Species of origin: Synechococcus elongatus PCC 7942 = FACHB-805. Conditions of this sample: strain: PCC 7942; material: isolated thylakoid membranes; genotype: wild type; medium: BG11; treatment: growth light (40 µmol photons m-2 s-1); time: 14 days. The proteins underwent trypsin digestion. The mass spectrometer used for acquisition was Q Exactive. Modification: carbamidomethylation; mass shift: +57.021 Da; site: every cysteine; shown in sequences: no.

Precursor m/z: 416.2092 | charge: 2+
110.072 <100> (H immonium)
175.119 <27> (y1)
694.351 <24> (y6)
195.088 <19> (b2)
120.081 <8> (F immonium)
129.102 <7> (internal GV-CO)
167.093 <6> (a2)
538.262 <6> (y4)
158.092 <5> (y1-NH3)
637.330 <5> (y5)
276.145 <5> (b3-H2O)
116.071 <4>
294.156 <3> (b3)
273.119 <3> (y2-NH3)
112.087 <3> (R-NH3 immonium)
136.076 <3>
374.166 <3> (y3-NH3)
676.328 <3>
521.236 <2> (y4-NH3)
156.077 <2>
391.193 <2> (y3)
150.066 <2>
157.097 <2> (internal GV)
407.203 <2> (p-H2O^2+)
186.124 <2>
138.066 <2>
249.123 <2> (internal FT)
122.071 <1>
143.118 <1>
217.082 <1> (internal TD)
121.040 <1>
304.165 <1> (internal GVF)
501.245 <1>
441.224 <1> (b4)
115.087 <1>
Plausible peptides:
1. HGVFTDR: 99%
PTMs: none | Formula: C36H54N12O11 | Calculated monoisotopic mass: 830.4035 Da | Mass error: +0.4 ppm | Bond coverage: 5 of 6 | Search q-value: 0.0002 | From protein: Catalase-peroxidase (katG, Q31MN3) | Measured neutral mass: 830.404 Da